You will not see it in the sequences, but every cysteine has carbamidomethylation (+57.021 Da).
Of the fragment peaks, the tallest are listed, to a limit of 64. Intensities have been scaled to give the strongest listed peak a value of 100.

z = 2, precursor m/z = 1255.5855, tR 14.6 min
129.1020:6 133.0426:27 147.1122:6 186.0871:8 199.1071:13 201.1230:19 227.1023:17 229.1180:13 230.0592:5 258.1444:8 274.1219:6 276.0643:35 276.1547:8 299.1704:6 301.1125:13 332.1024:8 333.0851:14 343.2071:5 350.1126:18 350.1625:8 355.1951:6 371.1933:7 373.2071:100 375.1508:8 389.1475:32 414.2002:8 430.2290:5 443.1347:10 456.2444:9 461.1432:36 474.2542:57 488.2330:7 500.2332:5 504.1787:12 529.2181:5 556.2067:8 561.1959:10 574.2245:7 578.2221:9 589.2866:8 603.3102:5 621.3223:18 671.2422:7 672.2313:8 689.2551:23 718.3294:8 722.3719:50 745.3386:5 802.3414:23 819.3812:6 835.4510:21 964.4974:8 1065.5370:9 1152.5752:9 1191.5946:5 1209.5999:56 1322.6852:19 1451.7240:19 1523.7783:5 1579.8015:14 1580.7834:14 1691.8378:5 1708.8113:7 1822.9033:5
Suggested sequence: DLCDGQLEGAEIGSTEITFTPEK
Probability correct: 99%
PTMs: only the fixed ones | Elemental formula: C106H168N26O42S | Intensity explained: 82% | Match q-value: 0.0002 | Measured neutral mass: 2509.156 Da
Explained peaks:
y1	147.1122
y2	276.1547
y3	373.2071
y4	474.2542
y5	621.3223
y6	722.3719
y7	835.4510
y8	964.4974
y9	1065.5370
y10	1152.5752
y11	1209.5999
y12	1322.6852
y13	1451.7240
y16	1708.8113
b2	229.1180
b3	389.1475
b4	504.1787
b5	561.1959
b6	689.2551
b7	802.3414
y1-H2O	129.1020
y2-H2O	258.1444
y3-H2O	355.1951
y4-H2O	456.2444
y5-H2O	603.3102
y11-H2O	1191.5946
b6-H2O	671.2422
b6-NH3	672.2313
a2	201.1230
int. GQ	186.0871
int. TP	199.1071
int. PE	227.1023
int. LC	274.1219
int. CD	276.0643
int. GQL	299.1704
int. DGQ	301.1125
int. CDG	333.0851
int. QLE	371.1933
int. GSTE	375.1508
int. DGQL	414.2002
int. CDGQ	461.1432
imm C(cam)	133.0426

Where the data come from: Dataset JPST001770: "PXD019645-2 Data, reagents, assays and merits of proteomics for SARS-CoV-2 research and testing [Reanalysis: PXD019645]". Protease: trypsin. The spectra were recorded on Orbitrap Fusion Lumos.